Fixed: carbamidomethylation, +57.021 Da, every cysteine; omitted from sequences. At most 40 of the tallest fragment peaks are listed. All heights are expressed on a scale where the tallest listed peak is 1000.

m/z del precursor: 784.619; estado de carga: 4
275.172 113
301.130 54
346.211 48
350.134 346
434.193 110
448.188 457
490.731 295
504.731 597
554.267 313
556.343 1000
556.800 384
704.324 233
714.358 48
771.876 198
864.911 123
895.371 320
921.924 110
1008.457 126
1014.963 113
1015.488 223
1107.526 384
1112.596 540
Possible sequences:
1. AYDVHDGHLVWNWDSNNPDDTKPLAAGK	good, 90%
Modifications: none; Formula: C139H199N39O45; Calculated mass: 3134.4482 Da; Precursor neutral mass: 3134.447 Da; Residues the ladder does not order: A1-D3, V4-H8, S15-N17, P18-K22, P23-L24, A26-K28
Fragment ions: {"y3": 275.17, "int. WN": 301.13, "y4": 346.21, "b3": 350.13, "b8++": 448.19, "b9++": 504.73, "b10++": 554.27, "y6": 556.34, "y11++": 556.80, "b12++": 704.32, "y14++": 714.36, "y15++": 771.88, "y16++": 864.91, "b8": 895.37, "y17++": 921.92, "b9": 1008.46, "y18++": 1014.96, "b10": 1107.53, "y11": 1112.60}

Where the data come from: The sample analysed here came from Pseudomonas putida KT2440. The sample: strain: PaW85 (KT2440 isogenic); material: whole cells; genotype: truA deletion; medium: M9 glucose + casamino acids; time: mid-log phase. Digest: trypsin. Measured on LTQ Orbitrap XL.